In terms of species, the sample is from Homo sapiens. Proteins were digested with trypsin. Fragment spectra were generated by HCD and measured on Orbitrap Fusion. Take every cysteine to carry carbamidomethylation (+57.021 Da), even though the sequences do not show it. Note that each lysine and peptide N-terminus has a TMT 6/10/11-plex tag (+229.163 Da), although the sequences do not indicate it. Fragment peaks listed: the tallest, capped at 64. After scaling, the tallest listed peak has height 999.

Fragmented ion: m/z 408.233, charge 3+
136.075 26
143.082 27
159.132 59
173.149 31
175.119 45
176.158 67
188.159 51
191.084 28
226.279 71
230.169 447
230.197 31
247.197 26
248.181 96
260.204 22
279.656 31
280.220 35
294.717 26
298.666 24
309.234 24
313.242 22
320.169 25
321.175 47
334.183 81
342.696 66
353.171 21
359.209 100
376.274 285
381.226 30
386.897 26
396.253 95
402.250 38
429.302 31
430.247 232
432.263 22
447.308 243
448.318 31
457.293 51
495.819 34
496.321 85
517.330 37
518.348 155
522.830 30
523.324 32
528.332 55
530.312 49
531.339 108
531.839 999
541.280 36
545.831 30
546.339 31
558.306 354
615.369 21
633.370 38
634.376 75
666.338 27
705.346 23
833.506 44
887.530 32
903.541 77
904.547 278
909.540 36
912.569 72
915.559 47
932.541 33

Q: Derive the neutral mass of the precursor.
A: First m/z − 1.00728, then × 3: 1221.677 Da.

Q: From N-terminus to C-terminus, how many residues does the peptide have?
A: The peptide is 7 residues long.

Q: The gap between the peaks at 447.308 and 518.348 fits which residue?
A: The residue matching the gap of 71.040 is alanine (A), residue mass 71.037.

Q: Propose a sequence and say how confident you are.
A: EAQM[+15.9949]AAK, probability 0.99

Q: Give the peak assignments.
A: 376.274: y1, 447.308: y2, 518.348: y3, 359.209: b1, 430.247: b2, 558.306: b3, 705.346: b4, 429.302: y2-H2O, 541.280: b3-NH3, 402.250: a2, 530.312: a3, 386.897: precursor-CH4SO+++, 230.169: cleaved tag

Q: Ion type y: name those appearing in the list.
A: y1, y2 and y3.